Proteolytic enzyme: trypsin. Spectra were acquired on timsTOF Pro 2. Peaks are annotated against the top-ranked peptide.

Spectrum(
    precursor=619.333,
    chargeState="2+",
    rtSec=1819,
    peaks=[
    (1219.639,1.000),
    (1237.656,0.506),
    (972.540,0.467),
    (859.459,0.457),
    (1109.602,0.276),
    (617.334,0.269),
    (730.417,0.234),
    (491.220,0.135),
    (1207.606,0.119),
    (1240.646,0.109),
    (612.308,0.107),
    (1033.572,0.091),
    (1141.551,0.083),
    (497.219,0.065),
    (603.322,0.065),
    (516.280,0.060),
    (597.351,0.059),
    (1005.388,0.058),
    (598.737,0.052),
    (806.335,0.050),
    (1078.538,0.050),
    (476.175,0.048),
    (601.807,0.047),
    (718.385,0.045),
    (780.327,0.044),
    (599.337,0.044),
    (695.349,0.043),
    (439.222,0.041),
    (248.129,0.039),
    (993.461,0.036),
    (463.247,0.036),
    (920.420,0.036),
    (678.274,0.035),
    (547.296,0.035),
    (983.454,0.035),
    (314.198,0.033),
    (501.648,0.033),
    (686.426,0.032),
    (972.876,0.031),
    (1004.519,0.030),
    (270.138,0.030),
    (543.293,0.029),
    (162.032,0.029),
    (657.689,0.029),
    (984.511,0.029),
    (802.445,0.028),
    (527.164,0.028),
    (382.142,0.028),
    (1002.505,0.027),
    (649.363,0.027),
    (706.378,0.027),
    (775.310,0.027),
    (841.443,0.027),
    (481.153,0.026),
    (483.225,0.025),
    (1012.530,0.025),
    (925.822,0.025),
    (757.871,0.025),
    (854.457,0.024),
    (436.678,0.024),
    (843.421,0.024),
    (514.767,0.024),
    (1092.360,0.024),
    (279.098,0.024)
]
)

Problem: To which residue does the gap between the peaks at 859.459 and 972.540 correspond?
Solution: Here the gap is 113.081, a match for leucine or isoleucine (L/I) with its residue mass of 113.084.

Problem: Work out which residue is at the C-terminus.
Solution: Arginine, symbol R.

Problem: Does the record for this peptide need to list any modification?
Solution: Modifications to report: none.

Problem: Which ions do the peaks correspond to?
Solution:
y6: 617.334
y7 +I: 730.417
y8 +E: 859.459
y9 +L: 972.540
y10 +H: 1109.602
y8-H2O: 841.443
b4-NH3: 491.220
b5-H2O: 603.322
precursor: 1237.656

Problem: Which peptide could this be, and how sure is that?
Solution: QHLEITGGQVR
Est. probability: 0.99